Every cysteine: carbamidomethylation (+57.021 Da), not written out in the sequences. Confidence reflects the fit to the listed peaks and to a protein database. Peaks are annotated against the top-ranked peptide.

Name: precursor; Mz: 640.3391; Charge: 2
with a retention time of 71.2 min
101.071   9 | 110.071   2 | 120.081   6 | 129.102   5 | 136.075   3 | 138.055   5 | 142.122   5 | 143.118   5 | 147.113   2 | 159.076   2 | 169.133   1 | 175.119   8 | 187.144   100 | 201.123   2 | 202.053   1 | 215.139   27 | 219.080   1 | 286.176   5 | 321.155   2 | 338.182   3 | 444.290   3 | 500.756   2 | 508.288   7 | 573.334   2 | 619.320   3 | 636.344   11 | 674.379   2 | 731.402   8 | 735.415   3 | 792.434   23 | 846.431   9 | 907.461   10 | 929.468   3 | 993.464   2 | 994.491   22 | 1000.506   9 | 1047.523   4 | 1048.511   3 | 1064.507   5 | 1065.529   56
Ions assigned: 175.12 y_1 +R; 338.18 y_2 +Y; 508.29 y_4 +GL; 636.34 y_5 +Q; 735.42 y_6 +V; 792.43 y_7 +G; 907.46 y_8 +D; 994.49 y_9 +S; 1065.53 y_10 +A; 215.14 b_2 +TI; 286.18 b_3 +A; 321.16 y_2-NH3; 619.32 y_5-NH3; 1047.52 y_10-H2O; 1048.51 y_10-NH3; 187.14 a_2; 159.08 internal AS; 101.07 Q immonium; 136.08 Y immonium
Rank 1: TIASDGVQGLYR
Est. probability: 99%
Modified residues: none
Monoisotopic mass: 1278.6568 Da
Precursor error: +5.3 ppm
Explained intensity: 79%
Backbone bonds with an ion: 9 of 11
Protein: ADP/ATP translocase (MEDL_43957, A0A8S3TBB4)
Residues whose order the peaks leave open: T1-I2, G9-L10

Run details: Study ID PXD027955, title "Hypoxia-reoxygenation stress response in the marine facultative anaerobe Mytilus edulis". Taxon: Mytilus edulis. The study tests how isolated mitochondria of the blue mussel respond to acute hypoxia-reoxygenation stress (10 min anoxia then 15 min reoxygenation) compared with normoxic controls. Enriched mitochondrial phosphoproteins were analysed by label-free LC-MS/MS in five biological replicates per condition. Experimental condition: material: digestive gland mitochondria; extract: phosphoprotein enrichment; treatment: normoxic control. The proteins underwent trypsin digestion. Data acquired on Q Exactive.